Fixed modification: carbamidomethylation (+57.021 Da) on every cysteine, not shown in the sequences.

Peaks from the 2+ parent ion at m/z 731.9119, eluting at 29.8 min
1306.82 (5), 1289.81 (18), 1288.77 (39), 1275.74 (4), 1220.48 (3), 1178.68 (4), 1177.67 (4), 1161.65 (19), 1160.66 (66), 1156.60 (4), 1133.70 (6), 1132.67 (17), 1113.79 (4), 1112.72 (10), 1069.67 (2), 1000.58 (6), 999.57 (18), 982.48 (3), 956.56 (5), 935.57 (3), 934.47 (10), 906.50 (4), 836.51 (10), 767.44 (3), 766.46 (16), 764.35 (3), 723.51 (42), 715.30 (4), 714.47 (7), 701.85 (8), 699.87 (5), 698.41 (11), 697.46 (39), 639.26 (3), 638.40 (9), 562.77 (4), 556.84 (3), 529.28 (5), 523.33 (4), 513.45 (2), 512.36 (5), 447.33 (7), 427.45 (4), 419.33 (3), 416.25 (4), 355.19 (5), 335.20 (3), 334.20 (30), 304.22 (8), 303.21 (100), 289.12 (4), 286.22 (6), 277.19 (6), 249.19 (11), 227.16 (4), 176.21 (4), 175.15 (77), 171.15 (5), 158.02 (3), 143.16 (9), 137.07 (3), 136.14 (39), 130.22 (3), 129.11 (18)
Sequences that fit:
* GLYLYRPAPEKR (99%)
Molecular formula: C68H107N19O17
Precursor error: +0.0 ppm
Explained intensity: 74%
Bonds covered: 8 of 11
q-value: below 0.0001
Source protein: Pyruvate dehydrogenase E1 component (aceE, A0R0B0)
Protein's organism: Mycolicibacterium smegmatis
Precursor neutral mass: 1461.809 Da
Matched peaks: 175.15: y1 | 303.21: y2 | 529.28: y4 | 697.46: y6 | 427.45: y7++ | 171.15: b2 | 334.20: b3 | 447.33: b4 | 766.46: b6 | 934.47: b8 | 1160.66: b10 | 1288.77: b11 | 286.22: y2-NH3 | 512.36: y4-NH3 | 836.51: y7-NH3 | 999.57: y8-NH3 | 1112.72: y9-NH3 | 1275.74: y10-NH3 | 143.16: a2 | 419.33: a4 | 1132.67: a10 | 136.14: imm Y | 513.45: y4-NH3 M+1 | 698.41: y6 M+1 | 767.44: b6 M+1 | 935.57: b8 M+1 | 1000.58: y8-NH3 M+1 | 1113.79: y9-NH3 M+1 | 1161.65: b10 M+1 | 1289.81: b11 M+1

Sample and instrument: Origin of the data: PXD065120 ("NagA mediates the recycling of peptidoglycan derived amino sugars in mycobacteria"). The biological material was derived from Mycolicibacterium smegmatis. Experimental condition: material: whole cells; medium: Middlebrook 7H9; time: mid-exponential phase (OD600 0.8); genotype: wild type. Enzymatic digestion was performed using trypsin. Instrument used: Orbitrap Fusion. Fragment tolerance: 0.5 m/z.